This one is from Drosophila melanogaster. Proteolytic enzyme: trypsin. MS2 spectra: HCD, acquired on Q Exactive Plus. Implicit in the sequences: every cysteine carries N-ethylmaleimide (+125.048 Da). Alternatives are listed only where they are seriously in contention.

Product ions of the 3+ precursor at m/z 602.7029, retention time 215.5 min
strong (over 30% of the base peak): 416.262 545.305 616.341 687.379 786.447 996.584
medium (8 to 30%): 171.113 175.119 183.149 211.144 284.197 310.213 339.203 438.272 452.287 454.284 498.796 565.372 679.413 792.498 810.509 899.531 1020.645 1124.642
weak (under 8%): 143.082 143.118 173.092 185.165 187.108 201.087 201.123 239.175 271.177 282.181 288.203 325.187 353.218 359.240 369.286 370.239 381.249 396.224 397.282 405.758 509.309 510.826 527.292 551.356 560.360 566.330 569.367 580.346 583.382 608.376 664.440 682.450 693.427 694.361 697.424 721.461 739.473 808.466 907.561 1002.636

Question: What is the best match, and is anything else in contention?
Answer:
1. LGLLSVVGAPLVAAEGALR | probable

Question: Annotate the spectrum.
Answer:
mz,ion
175.119,y1
288.203,y2
359.240,y3
416.262,y4
545.305,y5
616.341,y6
687.379,y7
786.447,y8
899.531,y9
996.584,y10
498.796,y10^2+
1124.642,y12
171.113,b2
284.197,b3
397.282,b4
583.382,b6
682.450,b7
739.473,b8
810.509,b9
907.561,b10
1020.645,b11
271.177,y2-NH3
527.292,y5-H2O
565.372,b6-H2O
664.440,b7-H2O
721.461,b8-H2O
792.498,b9-H2O
1002.636,b11-H2O
143.118,a2
369.286,a4
143.082,internal AA
173.092,internal AE-CO
183.149,internal PL-CO
187.108,internal SV
201.087,internal AE
201.123,internal LS
211.144,internal PL
282.181,internal APL
310.213,internal PLV
325.187,internal VGAP
339.203,internal GAPL
381.249,internal APLV
452.287,internal PLVAA

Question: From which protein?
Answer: Short stop, isoform H (shot, A1Z9J3), residues 2380 to 2398.